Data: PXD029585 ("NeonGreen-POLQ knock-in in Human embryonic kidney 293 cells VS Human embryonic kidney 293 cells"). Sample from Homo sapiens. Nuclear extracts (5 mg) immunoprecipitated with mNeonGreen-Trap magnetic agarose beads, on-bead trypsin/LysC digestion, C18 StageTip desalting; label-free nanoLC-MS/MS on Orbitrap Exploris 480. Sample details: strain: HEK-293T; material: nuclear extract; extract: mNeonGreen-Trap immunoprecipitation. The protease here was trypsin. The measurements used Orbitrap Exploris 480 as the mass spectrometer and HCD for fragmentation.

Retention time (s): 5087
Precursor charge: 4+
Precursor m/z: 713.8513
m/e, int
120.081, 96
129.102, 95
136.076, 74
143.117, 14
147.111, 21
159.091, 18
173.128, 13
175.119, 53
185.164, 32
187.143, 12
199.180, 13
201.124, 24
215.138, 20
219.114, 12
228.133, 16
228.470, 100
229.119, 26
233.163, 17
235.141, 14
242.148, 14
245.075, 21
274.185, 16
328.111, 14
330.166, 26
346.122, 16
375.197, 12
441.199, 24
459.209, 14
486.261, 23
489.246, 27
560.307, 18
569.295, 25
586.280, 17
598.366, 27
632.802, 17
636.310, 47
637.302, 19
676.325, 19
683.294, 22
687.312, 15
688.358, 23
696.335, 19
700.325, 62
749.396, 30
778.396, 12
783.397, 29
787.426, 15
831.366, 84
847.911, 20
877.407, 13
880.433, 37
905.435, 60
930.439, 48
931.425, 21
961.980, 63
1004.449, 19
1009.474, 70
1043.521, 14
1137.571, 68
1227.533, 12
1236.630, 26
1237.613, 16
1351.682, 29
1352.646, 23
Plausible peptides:
- NKVDENMVIDETLDVKEMIFNAER, probability 0.98
Theoretical neutral mass: 2851.3732 Da | Precursor mass error: +1.0 ppm | Explained intensity: 58% | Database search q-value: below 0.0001 | Protein match: Amyloid beta precursor like protein 2 (APLP2, Q06481) | Residues: 647-670 | Taxon: Homo sapiens | Stretches of unproven order: N1-E5, T12-L13, A22-E23
Peak labels:
y1 175.12
y3 375.20
y4 489.25
y5 636.31
y6 749.40
y7 880.43
y8 1009.47
y9 1137.57
y9 2+ 569.30
y10 1236.63
y11 1351.68
y11 2+ 676.33
y13 2+ 783.40
y14 2+ 847.91
y15 2+ 905.44
y16 2+ 961.98
b5 586.28
b6 700.33
b7 831.37
b8 930.44
b9 1043.52
b6-NH3 683.29
int(TL-CO) 187.14
int(ID-CO) 201.12
int(TL) 215.14
int(ID) 229.12
int(DE) 245.08
int(TLD) 330.17
int(DET) 346.12
int(IDET) 459.21
Imm-F 120.08